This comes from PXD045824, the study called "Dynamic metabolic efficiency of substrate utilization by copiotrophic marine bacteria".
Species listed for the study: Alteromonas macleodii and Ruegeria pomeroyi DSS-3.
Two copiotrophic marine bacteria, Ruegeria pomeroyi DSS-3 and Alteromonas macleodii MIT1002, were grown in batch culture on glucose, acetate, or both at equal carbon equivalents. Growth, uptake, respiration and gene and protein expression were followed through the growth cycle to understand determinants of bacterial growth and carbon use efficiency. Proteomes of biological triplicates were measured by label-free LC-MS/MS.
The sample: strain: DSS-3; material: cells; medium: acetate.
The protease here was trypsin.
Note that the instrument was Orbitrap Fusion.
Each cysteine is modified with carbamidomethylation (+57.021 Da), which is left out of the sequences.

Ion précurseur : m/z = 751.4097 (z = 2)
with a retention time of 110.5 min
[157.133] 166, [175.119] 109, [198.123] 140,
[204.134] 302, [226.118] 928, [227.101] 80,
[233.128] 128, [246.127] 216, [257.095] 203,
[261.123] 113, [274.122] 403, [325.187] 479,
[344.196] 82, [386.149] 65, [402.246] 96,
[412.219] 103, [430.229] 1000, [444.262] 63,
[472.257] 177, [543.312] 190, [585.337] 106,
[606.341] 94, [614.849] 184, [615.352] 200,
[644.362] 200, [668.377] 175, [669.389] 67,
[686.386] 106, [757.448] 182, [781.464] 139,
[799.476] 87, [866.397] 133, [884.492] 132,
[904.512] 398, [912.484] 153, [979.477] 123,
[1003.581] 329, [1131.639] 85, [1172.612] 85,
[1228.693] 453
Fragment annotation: 204.134 is y2 +GK, 430.229 is y4 +PE, 543.312 is y5 +L, 644.362 is y6 +T, 757.448 is y7 +L, 904.512 is y8 +F, 1003.581 is y9 +V, 1131.639 is y10 +Q, 1228.693 is y11 +P, 614.849 is y11++, 274.122 is b2 +LC, 412.219 is y4-H2O, 606.341 is y11-NH3++, 246.127 is a2, 198.123 is int PQ-CO, 226.118 is int PQ, 227.101 is int PE, 325.187 is int PQV, 386.149 is int CPQ, 472.257 is int PQVF, 585.337 is int PQVFL, 686.386 is int PQVFLT, 615.352 is y11++ M+1
Best hit: LCPQVFLTLPEGK (99%)
Modified residues: only the fixed ones | Chemical formula: C69H112N16O19S | Theoretical neutral mass: 1500.8010 Da | Mass error: +2.5 ppm | Protein match: aminomethyltransferase (gcvT, Q5LLH0) | Taxon: Ruegeria pomeroyi | Order taken from the database: L1-C2, P10-E11, G12-K13